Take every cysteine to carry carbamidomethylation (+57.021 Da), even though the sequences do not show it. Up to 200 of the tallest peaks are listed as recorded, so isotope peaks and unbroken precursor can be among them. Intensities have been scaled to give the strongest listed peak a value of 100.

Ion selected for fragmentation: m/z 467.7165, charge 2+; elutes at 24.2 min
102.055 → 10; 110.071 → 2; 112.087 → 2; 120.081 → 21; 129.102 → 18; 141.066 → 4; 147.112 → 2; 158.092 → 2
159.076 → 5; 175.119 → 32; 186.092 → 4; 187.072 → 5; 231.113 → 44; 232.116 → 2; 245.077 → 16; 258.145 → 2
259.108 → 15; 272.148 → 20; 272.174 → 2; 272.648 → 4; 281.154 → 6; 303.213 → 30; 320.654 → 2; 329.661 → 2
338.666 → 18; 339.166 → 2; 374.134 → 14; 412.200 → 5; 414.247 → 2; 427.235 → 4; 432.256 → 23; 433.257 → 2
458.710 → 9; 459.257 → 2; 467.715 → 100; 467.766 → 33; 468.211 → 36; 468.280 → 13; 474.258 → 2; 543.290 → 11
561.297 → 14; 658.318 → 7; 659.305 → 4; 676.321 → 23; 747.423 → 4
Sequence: [-17.0265]-QFDEEKR
Assignment confidence: very strong, 99%
Molecular formula: C40H59N11O15
Calculated monoisotopic mass: 933.4192 Da
Precursor error: -0.8 ppm
Share of listed intensity explained: 75%
Peaks accounted for:
m/z 175.119: y1
m/z 303.213: y2
m/z 432.256: y3
m/z 561.297: y4
m/z 281.154: y4(2+)
m/z 676.321: y5
m/z 338.666: y5(2+)
m/z 412.200: y6(2+)
m/z 259.108: b2
m/z 374.134: b3
m/z 158.092: y1-NH3
m/z 414.247: y3-H2O
m/z 543.290: y4-H2O
m/z 272.148: y4-H2O(2+)
m/z 658.318: y5-H2O
m/z 329.661: y5-H2O(2+)
m/z 231.113: a2
m/z 458.710: precursor-H2O(2+)
m/z 467.715: precursor(2+)
m/z 245.077: int DE
m/z 258.145: int EK
m/z 102.055: imm E
m/z 112.087: imm R-NH3
m/z 120.081: imm F
m/z 232.116: a2+i
m/z 272.648: y4-H2O(2+)+i
m/z 339.166: y5(2+)+i
m/z 433.257: y3+i

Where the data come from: Species: Toxoplasma gondii RH. Conditions of this sample: strain: RH Δku80 TATi; material: tachyzoites; treatment: biotin; dose: 150 µM; time: 24 h; medium: ED1 medium in human foreskin fibroblasts; extract: streptavidin pulldown. The digestion used trypsin. Instrument used: Q Exactive.